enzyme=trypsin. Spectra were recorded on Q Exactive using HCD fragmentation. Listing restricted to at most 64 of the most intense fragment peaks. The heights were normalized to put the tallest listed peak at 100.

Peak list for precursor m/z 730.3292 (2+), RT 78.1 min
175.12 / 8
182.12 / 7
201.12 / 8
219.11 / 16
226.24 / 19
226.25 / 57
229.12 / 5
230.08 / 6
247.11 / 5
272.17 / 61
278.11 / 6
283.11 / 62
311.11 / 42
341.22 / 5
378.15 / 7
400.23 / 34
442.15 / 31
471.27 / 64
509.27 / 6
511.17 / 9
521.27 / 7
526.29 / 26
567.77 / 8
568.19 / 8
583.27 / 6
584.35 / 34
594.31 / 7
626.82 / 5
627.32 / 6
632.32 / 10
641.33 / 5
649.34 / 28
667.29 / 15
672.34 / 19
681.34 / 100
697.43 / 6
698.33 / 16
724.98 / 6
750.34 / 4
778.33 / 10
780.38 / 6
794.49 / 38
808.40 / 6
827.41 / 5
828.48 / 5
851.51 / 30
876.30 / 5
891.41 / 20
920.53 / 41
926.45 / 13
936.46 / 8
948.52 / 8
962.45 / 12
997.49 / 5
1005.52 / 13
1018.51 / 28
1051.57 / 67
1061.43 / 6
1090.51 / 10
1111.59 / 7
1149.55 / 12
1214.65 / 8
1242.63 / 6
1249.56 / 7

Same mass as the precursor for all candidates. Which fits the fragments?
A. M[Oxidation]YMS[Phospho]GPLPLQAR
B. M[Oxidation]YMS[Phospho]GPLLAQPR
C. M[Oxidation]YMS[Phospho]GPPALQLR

B
For the b and y ions, the match counts are 10 for A, 13 for B and 8 for C.

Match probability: 0.99
Interpreted peaks: y(1) 175.12, y(2) 272.17, y(3) 400.23, y(4) 471.27, y(5) 584.35, y(6) 697.43, y(7) 794.49, y(8) 851.51, y(9) 1018.51, y(10) 1149.55, b(2) 311.11, b(3) 442.15, b(7) 876.30, y(9)-98 920.53, y(10)-98 1051.57, y(10)-98^2 526.29, y(11)-98 1214.65, b(2)-64 247.11, b(3)-64 378.15, b(4)-98 511.17, b(5)-98 568.19, b(7)-98 778.33, b(8)-98 891.41, b(9)-98 962.45, b(10)-98 1090.51, a(2) 283.11, precursor-98^2 681.34, precursor-64^2 698.33